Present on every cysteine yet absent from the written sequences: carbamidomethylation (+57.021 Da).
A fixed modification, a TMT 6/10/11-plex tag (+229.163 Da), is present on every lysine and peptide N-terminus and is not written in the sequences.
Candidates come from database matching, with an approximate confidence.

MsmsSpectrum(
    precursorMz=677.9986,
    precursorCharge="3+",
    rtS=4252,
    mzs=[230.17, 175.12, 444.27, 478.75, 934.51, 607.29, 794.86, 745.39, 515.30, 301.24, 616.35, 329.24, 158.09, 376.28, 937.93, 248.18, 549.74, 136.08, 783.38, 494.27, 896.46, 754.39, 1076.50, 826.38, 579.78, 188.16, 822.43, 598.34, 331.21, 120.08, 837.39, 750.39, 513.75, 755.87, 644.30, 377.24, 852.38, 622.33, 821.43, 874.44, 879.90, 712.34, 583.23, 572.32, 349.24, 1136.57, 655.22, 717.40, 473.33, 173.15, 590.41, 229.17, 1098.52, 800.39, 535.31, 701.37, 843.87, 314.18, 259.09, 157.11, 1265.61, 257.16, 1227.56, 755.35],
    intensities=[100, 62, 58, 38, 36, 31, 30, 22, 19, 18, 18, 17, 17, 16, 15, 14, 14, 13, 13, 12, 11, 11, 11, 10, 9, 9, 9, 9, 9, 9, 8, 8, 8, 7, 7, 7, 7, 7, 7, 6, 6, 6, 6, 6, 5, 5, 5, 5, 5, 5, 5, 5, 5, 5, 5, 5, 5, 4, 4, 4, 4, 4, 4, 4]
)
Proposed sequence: unassigned

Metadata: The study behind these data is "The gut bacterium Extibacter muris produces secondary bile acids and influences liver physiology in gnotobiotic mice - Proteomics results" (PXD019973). The analysed material came from Mus musculus. The protease here was trypsin. Data acquired on Q Exactive HF.